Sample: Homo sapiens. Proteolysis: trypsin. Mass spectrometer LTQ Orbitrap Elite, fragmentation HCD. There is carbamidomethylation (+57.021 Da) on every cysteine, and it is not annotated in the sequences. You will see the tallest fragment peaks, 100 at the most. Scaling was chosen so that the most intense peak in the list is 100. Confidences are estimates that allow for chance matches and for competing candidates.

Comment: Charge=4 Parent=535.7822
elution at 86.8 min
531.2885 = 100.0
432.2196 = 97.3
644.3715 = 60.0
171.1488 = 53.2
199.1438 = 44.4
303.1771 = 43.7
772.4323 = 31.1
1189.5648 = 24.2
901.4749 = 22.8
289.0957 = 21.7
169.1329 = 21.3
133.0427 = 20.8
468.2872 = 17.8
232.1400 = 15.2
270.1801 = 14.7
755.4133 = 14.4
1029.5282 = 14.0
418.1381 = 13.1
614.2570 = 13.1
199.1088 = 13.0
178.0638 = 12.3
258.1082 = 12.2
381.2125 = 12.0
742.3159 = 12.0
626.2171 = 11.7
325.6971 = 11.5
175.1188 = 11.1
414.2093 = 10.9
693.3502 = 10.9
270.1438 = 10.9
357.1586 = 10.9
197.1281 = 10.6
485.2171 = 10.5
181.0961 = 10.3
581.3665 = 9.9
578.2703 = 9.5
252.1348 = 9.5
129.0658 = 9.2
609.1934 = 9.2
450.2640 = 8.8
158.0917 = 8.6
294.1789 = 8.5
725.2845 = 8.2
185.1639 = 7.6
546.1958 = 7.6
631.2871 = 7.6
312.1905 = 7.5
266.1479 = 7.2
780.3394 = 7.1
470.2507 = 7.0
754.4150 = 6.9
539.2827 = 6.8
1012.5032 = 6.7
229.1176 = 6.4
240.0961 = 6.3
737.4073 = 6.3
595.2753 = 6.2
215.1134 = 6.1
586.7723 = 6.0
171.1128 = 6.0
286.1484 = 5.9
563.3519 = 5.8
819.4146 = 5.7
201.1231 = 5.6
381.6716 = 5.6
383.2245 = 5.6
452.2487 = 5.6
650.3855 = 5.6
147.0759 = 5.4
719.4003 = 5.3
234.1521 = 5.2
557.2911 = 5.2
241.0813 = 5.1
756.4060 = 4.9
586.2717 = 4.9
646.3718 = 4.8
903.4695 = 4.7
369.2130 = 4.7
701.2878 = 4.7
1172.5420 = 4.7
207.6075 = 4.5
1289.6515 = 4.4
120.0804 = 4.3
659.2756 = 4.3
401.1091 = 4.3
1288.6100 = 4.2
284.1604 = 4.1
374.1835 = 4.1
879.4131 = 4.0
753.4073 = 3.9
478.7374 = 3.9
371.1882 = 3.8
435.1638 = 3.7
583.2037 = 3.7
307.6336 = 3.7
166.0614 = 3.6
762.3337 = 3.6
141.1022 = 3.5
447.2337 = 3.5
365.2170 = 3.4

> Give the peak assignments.
y1 +R (175.1188) | y2 +G (232.1400) | y3 +A (303.1771) | y4 +E (432.2196) | y5 +V (531.2885) | y5 2+ (266.1479) | y6 +L (644.3715) | y7 +Q (772.4323) | y8 +E (901.4749) | y9 +Q (1029.5282) | y10 +C (1189.5648) | y10 2+ (595.2753) | y12 2+ +PV (693.3502) | b2 +VV (199.1438) | b3 +A (270.1801) | b5 +PT (468.2872) | b6 +I (581.3665) | y1-NH3 (158.0917) | y2-NH3 (215.1134) | y3-NH3 (286.1484) | y4-H2O (414.2093) | y4-H2O 2+ (207.6075) | y7-H2O (754.4150) | y7-NH3 (755.4133) | y9-NH3 (1012.5032) | y10-NH3 (1172.5420) | y10-H2O 2+ (586.2717) | y10-NH3 2+ (586.7723) | b5-H2O (450.2640) | b6-H2O (563.3519) | b7-H2O (650.3855) | b8-H2O (737.4073) | a2 (171.1488) | internal-AG (129.0658) | internal-PV-CO (169.1329) | internal-VA (171.1128) | internal-PT-H2O (181.0961) | internal-PV (197.1281) | internal-PT (199.1088) | internal-IS (201.1231) | internal-VE (229.1176) | internal-QE-H2O (240.0961) | internal-APT-H2O (252.1348) | internal-QE (258.1082) | internal-APT (270.1438) | internal-SPV (284.1604) | internal-CQ (289.0957) | internal-PTI-H2O (294.1789) | internal-PTI (312.1905) | internal-PVC (357.1586) | internal-VAPT (369.2130) | internal-CQE (418.1381) | internal-PVCQ (485.2171) | internal-CQEQ (546.1958) | internal-PVCQE (614.2570) | internal-PVCQEQ (742.3159) | immonium C(cam) (133.0427)

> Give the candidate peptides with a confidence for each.
VVAPTISSPVCQEQLVEAGR [99%]